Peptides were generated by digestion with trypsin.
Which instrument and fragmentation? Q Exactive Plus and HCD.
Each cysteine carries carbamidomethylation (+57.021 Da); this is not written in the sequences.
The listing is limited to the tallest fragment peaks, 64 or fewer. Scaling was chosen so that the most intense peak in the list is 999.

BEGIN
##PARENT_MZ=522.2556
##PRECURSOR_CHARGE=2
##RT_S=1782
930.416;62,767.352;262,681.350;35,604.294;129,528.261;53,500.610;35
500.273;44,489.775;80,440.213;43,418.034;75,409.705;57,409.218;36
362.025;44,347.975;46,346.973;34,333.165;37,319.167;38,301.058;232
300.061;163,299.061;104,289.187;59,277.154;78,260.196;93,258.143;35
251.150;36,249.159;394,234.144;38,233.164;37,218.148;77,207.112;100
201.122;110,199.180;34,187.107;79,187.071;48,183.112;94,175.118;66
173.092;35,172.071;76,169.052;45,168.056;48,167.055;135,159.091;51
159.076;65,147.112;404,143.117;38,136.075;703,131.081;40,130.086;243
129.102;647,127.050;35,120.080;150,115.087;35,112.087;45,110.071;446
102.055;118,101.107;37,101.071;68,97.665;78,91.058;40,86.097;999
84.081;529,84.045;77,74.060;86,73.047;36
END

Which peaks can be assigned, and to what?
147.112	y1
218.148	y2
289.187	y3
604.294	y6
767.352	y7
930.416	y8
277.154	b2
440.213	b3
129.102	y1-H2O
130.086	y1-NH3
201.122	y2-NH3
249.159	a2
159.076	int(GE-CO)
187.071	int(GE)
84.045	Imm-E-H2O
84.081	Imm-K-NH3
86.097	Imm-L/I
101.107	Imm-K
102.055	Imm-E
136.075	Imm-Y

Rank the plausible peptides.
{"IYYGEEAAK": "99%"}